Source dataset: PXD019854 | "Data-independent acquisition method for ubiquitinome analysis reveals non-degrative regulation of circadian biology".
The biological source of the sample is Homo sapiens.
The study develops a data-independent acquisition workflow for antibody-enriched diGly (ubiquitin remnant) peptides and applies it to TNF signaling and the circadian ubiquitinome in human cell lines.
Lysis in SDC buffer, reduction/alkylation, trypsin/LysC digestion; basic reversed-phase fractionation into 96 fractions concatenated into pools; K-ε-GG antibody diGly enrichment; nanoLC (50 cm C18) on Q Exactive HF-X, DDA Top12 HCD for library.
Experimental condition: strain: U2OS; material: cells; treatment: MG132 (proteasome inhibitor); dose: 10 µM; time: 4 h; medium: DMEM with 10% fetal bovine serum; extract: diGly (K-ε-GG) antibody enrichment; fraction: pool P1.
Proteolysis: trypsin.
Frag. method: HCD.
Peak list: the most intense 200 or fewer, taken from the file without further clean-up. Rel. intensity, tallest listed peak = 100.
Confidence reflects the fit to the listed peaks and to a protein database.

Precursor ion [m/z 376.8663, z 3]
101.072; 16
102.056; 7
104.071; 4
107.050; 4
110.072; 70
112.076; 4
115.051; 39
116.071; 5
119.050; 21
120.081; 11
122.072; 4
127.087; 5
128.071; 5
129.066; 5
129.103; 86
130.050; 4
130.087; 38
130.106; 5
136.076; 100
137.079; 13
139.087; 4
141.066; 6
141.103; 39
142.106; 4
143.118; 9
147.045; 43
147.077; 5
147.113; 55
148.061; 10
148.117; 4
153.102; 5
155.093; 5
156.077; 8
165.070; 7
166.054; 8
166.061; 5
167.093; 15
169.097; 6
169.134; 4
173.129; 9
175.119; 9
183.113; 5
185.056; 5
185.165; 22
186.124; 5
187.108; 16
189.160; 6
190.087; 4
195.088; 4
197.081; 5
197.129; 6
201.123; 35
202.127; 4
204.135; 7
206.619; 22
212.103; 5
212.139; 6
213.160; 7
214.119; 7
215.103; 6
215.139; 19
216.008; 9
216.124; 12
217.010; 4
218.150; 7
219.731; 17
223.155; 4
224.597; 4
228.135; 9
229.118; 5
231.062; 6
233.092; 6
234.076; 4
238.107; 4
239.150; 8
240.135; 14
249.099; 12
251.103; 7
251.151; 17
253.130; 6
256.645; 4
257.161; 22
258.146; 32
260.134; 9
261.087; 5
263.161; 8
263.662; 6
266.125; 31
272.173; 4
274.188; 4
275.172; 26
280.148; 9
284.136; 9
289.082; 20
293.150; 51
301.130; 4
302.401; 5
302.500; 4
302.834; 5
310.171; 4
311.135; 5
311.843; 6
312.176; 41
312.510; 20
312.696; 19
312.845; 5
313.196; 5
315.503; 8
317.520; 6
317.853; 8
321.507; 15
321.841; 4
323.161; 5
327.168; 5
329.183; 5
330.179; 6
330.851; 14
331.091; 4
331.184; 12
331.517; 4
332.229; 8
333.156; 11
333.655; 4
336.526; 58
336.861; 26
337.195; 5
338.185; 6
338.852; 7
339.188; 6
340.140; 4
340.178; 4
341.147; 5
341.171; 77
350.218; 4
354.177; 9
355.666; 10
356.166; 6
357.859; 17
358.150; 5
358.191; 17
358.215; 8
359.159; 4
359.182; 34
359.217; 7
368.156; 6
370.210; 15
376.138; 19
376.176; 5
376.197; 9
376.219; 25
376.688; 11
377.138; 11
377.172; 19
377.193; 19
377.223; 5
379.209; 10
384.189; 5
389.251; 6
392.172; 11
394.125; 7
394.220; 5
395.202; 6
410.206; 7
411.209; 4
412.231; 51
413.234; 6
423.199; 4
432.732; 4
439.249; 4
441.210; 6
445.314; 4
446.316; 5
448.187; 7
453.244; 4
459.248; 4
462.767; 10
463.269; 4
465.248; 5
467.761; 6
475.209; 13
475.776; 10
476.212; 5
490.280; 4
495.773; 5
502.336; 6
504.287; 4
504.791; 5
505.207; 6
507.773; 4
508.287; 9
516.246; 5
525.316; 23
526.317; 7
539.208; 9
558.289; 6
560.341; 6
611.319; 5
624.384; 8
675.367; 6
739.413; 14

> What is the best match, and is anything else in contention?
M[+15.9949]K[+114.0429]DVLHQK
Estimated probability: 99%

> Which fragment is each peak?
immonium Q (101.072), immonium H (110.072), y1-H2O (129.103), y1-NH3 (130.087), y1-H2O M+1 (130.106), y1 (147.113), y1 M+1 (148.117), y3²⁺ (206.619), y2-H2O (257.161), y2-NH3 (258.146), y4²⁺ (263.161), y4²⁺ M+1 (263.662), y2 (275.172), y5²⁺ (312.696), y5²⁺ M+1 (313.196), VLH internal (350.218), b5²⁺ (359.182), y6²⁺ (370.210), LHQ internal (379.209), y3-H2O (394.220), y3-NH3 (395.202), y3 (412.231), y3 M+1 (413.234), b3-CH4SO (441.210), DVLH internal (465.248), b3 (505.207), y4-NH3 (508.287), y4 (525.316), y4 M+1 (526.317), y5 (624.384), y6 (739.413)

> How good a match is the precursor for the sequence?
The deviation from the calculated m/z of 376.8659 is +1.2 ppm.

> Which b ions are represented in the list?
b3 and b5.

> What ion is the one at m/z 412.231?
The ion observed at m/z 412.231 is y3. It represents the last 3 residues (HQK), charge 1+.